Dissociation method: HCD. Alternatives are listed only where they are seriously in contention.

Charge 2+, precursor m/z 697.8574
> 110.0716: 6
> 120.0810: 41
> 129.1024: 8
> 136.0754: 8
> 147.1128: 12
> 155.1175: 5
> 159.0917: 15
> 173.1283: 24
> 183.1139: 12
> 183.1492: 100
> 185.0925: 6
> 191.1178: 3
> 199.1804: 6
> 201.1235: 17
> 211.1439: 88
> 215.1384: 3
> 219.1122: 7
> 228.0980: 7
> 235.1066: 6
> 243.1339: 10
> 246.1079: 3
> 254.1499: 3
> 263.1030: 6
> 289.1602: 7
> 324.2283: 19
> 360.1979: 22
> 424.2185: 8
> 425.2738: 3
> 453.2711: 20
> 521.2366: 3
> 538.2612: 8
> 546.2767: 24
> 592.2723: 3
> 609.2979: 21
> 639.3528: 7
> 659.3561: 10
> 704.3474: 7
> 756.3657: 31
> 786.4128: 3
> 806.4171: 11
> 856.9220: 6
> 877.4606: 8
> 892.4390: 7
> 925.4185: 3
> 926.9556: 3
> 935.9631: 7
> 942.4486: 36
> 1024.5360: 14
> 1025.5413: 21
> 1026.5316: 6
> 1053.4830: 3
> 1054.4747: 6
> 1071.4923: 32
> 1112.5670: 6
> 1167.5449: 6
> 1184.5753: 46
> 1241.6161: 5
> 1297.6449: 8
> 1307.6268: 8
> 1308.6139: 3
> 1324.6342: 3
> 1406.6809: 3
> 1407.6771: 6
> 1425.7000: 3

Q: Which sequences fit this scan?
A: PLLEWFANNYK
P(correct): 99%

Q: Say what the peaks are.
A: 120.0810: imm(F) | 129.1024: y1-H2O | 136.0754: imm(Y) | 147.1128: y1 | 159.0917: imm(W) | 183.1492: a2 | 191.1178: internal-FA-CO | 211.1439: b2 | 215.1384: internal-LE-CO | 219.1122: internal-FA | 243.1339: internal-LE | 324.2283: b3 | 424.2185: y3 | 425.2738: a4 | 453.2711: b4 | 521.2366: y4-NH3 | 538.2612: y4 | 592.2723: y5-NH3 | 609.2979: y5 | 639.3528: b5 | 756.3657: y6 | 786.4128: b6 | 925.4185: y7-NH3 | 942.4486: y7 | 1053.4830: y8-H2O | 1071.4923: y8 | 1167.5449: y9-NH3 | 1184.5753: y9 | 1297.6449: y10

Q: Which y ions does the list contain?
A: y1, y3, y4, y5, y6, y7, y8, y9 and y10.

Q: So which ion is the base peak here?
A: m/z 183.1492 is labelled a2, which refers to the first 2 residues (PL), charge 1+, minus CO.

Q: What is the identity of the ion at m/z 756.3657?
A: The peak at m/z 756.3657 is the ion y6, which here means the last 6 residues (FANNYK), charge 1+.